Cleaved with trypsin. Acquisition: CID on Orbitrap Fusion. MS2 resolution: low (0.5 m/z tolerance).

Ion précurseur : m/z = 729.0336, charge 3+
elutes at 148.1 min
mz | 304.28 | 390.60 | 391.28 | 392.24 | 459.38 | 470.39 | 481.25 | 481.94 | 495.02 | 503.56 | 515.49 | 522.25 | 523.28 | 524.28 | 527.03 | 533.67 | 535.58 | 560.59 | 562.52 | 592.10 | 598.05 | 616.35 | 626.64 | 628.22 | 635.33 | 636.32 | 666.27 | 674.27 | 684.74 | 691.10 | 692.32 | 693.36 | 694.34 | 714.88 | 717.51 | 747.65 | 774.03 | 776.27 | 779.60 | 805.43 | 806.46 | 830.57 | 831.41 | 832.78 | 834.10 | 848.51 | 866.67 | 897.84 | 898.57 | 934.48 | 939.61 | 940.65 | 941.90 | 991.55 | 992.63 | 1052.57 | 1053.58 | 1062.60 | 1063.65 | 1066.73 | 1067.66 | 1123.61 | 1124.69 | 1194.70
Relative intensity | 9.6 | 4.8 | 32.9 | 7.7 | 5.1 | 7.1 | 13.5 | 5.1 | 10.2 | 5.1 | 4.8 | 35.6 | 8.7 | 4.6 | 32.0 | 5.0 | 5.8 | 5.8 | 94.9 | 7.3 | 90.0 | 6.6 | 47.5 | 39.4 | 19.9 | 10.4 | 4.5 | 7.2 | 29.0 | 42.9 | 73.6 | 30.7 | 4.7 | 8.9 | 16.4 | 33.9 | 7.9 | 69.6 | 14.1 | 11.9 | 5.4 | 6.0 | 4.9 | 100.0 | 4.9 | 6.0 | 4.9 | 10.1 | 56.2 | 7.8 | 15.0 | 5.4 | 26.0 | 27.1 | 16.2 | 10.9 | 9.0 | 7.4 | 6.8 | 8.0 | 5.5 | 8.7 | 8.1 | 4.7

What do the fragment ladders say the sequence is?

The precursor is at m/z 729.0336, its charge is 3+, and its neutral mass is 2184.079 Da.

For the y series, read from the C-terminus and start from water plus a proton (19.018):
y2 304.28: +285.26 = possibly E + R, or V + W
y3 391.28: +87.00 = S
y4 522.25: +130.97 = M
y5 635.33: +113.08 = L/I
y6 692.32: +56.99 = G
y7 805.43: +113.11 = L/I
y8 934.48: +129.05 = E
y9 991.55: +57.07 = G
y10 1062.60: +71.05 = A
Last y ion to MH+: 1122.49 = unidentified residues

b series read N-terminus first; origin at a proton (1.007):
b ion 666.27: +665.26 = unidentified residues
b ion 779.60: +113.33 = L/I
b ion 939.61: +160.01 = C(+57.02)
b ion 1052.57: +112.96 = L/I
b ion 1123.61: +71.04 = A
b ion 1194.70: +71.09 = A

What the steps support is <gap 665.26>LC(+57.02)LAAGELGLMS<gap 285.26>; they leave the rest open. I and L are not distinguished.

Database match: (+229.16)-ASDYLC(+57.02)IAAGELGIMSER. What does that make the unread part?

(+229.16)-ASDY accounts for the 665.26 gap (calc. 665.322).
ER accounts for the 285.26 gap (calc. 285.144).
Peptide mass: 2184.076 Da (calculated).

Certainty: 99%
Peak identities: y2 (304.28), y3 (391.28), y4 (522.25), y5 (635.33), y6 (692.32), y7 (805.43), y8 (934.48), y9 (991.55), y10 (1062.60), b4 (666.27), b5 (779.60), b6 (939.61), b7 (1052.57), b7²⁺ (527.03), b8 (1123.61), b8²⁺ (562.52), b9 (1194.70), b9²⁺ (598.05), b10²⁺ (626.64), b11²⁺ (691.10), b12²⁺ (747.65), b13²⁺ (776.27), b14²⁺ (832.78), b15²⁺ (897.84), b16²⁺ (941.90), y6-H2O (674.27), y3 M+1 (392.24), y4 M+1 (523.28), y5 M+1 (636.32), y6 M+1 (693.36), y7 M+1 (806.46), b6 M+1 (940.65), y9 M+1 (992.63), b7 M+1 (1053.58)